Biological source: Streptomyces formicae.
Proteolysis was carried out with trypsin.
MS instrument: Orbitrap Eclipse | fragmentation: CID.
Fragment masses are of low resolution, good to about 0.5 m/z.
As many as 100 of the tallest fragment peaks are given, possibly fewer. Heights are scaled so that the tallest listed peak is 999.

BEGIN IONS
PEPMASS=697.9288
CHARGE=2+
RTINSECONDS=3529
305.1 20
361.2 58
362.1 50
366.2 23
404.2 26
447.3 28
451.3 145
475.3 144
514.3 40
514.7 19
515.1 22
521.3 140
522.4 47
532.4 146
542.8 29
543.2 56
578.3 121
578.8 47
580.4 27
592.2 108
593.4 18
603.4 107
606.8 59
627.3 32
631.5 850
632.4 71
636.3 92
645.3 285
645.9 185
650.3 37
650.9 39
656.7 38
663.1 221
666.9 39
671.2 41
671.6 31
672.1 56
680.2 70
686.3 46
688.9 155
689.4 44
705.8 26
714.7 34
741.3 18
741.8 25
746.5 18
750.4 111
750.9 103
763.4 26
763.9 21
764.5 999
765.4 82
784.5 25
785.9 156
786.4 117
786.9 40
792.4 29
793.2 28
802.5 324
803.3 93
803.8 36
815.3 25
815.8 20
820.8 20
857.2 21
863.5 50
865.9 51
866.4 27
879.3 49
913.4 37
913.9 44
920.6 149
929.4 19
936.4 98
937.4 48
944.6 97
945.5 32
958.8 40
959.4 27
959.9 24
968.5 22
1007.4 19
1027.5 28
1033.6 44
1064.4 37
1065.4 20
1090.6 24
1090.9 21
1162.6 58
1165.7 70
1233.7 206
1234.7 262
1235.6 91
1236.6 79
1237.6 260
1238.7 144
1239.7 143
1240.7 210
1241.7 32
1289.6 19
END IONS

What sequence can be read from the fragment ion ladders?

For the precursor at m/z 697.9288 in charge state 2+, the neutral mass is 1393.843 Da.

Starting from water plus a proton (19.018), the y series reads from the C-terminus:
y1 451.3: +432.3 = K(+304.21)
y2 580.4: +129.1 = E
y4 764.5: +184.1 = perhaps A + L/I, or P + S (order unknown)
y5 863.5: +99.0 = V
y6 920.6: +57.1 = G
y7 1033.6: +113.0 = L/I
Between the last y ion and the whole peptide (MH+): 361.3 = G with the terminal +304.21

Reading from the N-terminal end, the b series starts at a proton (1.007):
b2 475.3: +474.3 = perhaps A + V, or G + L/I, after taking off the terminal +304.21 (order unknown)
b3 532.4: +57.1 = G
b4 631.5: +99.1 = V
b ion 944.6: +313.1 = an open gap
Going from the last b ion to the whole peptide (MH+ minus water): 432.2 = K(+304.21)

The steps fix [TMTpro]-GLGV(184.1 Da)EK[TMTpro], where a mass stands for residues that they leave open. L stands for leucine or isoleucine, which have the same mass.

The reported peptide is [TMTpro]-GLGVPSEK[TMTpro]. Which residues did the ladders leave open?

184.1 = PS (calculated 184.085)
The whole peptide comes to 1393.843 Da, against 1393.843 measured.

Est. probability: 0.99
Peak annotations: 764.5 y4, 631.5 b4, 688.9 prec-H2O++, 920.6 y6, 532.4 b3, 451.3 y1, 475.3 b2, 603.4 a4, 944.6 b7, 765.4 y4 iso1, 632.4 b4 iso1, 863.5 y5, 1033.6 y7, 514.3 b3-H2O, 945.5 b7 iso1, 447.3 a2, 580.4 y2, 746.5 y4-H2O